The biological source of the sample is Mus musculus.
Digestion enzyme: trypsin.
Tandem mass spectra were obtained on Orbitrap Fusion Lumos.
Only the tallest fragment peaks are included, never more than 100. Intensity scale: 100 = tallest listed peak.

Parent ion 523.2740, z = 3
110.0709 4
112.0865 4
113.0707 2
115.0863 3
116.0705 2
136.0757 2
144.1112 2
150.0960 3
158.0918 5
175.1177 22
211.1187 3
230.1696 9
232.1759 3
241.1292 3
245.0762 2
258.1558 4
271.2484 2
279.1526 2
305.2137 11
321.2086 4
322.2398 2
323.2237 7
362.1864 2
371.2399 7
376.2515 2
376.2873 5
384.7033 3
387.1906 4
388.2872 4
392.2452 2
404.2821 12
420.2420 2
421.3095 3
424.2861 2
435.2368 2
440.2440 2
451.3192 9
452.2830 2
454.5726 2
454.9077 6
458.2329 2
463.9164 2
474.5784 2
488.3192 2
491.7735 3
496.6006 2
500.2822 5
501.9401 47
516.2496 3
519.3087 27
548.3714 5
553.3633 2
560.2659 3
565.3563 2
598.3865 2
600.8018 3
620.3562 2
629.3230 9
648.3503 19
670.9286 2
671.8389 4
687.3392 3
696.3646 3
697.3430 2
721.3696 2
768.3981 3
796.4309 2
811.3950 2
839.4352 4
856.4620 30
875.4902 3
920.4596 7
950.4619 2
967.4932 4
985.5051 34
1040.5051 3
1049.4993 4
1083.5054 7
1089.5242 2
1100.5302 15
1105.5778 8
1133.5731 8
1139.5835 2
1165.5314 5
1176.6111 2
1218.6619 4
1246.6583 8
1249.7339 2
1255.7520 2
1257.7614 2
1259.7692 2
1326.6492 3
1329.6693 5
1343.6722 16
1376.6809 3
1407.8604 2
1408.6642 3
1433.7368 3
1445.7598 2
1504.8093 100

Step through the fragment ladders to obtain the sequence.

The precursor ion (m/z 523.2740, charge 3+) has a neutral mass of 1566.800 Da.

y series (read from the C-terminus; start 19.018, water plus a proton):
y1 175.1177: +156.0999 = R
y3 435.2368: +260.1191 = a gap that may be L/I + M(+15.99), or P + Y (this step gives no order)
y? 920.4596: +485.2228 = an unassigned stretch
y? 1049.4993: +129.0397 = E
Taking the last y ion from MH+ leaves 518.31 = a gap that may be D + V, after taking off the terminal +304.21 (this step gives no order)

b series, N-terminal end first, starting from the mass of a proton (1.007):
b1 404.2821: +403.2748 = V with the terminal +304.21
b2 519.3087: +115.0266 = possibly D
b3 648.3503: +129.0416 = E
b5 875.4902: +227.1399 = a gap that may be A + R, or L/I + N, or Q + V (this step gives no order)
b7 1133.5731: +258.0829 = possibly E + E
b8 1246.6583: +113.0852 = L/I
From the last b ion to the whole peptide (MH+ - H2O): 303.14 = a gap that may be M(+15.99) + R (this step gives no order)

Given the precursor mass, the b ion at 1246.6583 and the y ion at 175.1177 break bonds that are 147.04 apart: M(+15.99)

Putting the steps together: (+304.21)-V<115.0266>E<227.1399><258.0829>LM(+15.99)R. This is not a full sequence. Each L may be isoleucine.

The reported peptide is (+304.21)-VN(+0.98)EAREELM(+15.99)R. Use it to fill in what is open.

- N(+0.98): calculated 115.027, observed 115.0266
- AR: calculated 227.138, observed 227.1399
- EE: calculated 258.085, observed 258.0829
Total: 1566.800 Da calculated, 1566.800 Da from the precursor.

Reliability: 99%
What each peak is:
- y_1, 175.1177
- y_3, 435.2368
- y_7, 920.4596
- y_8, 1049.4993
- b_1, 404.2821
- b_2, 519.3087
- b_3, 648.3503
- b_5, 875.4902
- b_7, 1133.5731
- b_8, 1246.6583
- b_9++, 697.3430
- y_1-NH3, 158.0918
- y_2-CH4SO, 258.1558
- y_3-CH4SO, 371.2399
- y_4-CH4SO, 500.2822
- y_5-CH4SO, 629.3230
- y_7-CH4SO, 856.4620
- y_8-CH4SO, 985.5051
- y_8-H2O++, 516.2496
- y_9-CH4SO, 1100.5302
- a_1, 376.2873
- a_3, 620.3562
- a_7, 1105.5778
- a_8, 1218.6619
- prec-CH4SO+++, 501.9401
- R-NH3 immonium, 112.0865
- whole tag, 305.2137